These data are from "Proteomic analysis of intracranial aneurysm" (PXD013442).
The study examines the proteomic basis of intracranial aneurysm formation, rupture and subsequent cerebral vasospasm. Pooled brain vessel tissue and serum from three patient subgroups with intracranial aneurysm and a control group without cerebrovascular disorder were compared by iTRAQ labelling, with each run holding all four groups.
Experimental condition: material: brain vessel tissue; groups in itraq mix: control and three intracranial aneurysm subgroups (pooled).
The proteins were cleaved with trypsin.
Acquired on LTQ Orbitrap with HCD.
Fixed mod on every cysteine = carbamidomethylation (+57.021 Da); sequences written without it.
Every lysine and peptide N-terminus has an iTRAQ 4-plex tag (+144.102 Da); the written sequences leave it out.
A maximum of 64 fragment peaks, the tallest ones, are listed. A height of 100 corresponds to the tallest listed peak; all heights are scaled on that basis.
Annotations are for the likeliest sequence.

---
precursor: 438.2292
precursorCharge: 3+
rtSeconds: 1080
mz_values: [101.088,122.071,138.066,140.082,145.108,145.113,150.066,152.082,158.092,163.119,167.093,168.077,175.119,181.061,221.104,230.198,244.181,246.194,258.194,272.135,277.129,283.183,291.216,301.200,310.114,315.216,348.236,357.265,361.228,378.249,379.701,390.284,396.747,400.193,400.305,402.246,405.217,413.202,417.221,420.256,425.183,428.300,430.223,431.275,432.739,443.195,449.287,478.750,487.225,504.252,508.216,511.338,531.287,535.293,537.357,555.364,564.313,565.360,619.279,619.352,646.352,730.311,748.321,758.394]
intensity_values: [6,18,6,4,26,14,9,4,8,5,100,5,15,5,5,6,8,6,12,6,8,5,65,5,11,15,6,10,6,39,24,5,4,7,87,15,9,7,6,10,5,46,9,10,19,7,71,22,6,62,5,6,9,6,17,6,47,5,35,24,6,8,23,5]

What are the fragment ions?
y1 = 175.119, y3 = 417.221, y4 = 504.252, y5 = 619.279, y6 = 748.321, y7++ = 443.195, b1 = 258.194, b2 = 315.216, b3 = 428.300, b4 = 565.360, b4++ = 283.183, b6++ = 405.217, y1-NH3 = 158.092, y2-NH3 = 272.135, y3-NH3 = 400.193, y4-NH3 = 487.225, y6-H2O = 730.311, a1 = 230.198, a3 = 400.305, intact tag = 145.108

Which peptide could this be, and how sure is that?
LGIHEDSQNR - 99%

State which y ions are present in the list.
y1, y3, y4, y5, y6 and y7.